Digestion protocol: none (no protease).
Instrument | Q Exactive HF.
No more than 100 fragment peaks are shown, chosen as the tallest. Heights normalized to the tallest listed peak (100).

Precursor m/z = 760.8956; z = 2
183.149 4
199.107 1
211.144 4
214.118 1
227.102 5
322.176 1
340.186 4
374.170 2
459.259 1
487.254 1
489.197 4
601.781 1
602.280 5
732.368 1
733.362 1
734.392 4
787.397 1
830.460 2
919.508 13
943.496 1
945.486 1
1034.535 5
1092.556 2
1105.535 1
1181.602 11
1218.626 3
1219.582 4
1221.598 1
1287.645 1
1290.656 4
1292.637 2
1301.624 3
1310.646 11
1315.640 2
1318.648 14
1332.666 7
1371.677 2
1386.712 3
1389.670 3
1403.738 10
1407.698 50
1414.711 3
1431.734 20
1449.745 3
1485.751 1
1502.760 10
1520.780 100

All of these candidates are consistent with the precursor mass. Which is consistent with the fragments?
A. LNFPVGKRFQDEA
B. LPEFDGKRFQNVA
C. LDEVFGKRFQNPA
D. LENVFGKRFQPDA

B; LPEFDGKRFQNVA. The b and y ions that match come to 2 for A, 15 for B, 4 for C and 3 for D.

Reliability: 0.99
Identified fragments: 734.392: y6, 919.508: y8, 1034.535: y9, 1181.602: y10, 1310.646: y11, 1407.698: y12, 211.144: b2, 340.186: b3, 487.254: b4, 602.280: b5, 787.397: b7, 943.496: b8, 1218.626: b10, 1332.666: b11, 1431.734: b12, 1292.637: y11-H2O, 322.176: b3-H2O, 1315.640: b11-NH3, 1414.711: b12-NH3, 183.149: a2, 459.259: a4, 1403.738: a12, 1520.780: precursor, 199.107: int PE-CO, 214.118: int NV, 227.102: int PE, 374.170: int PEF, 489.197: int PEFD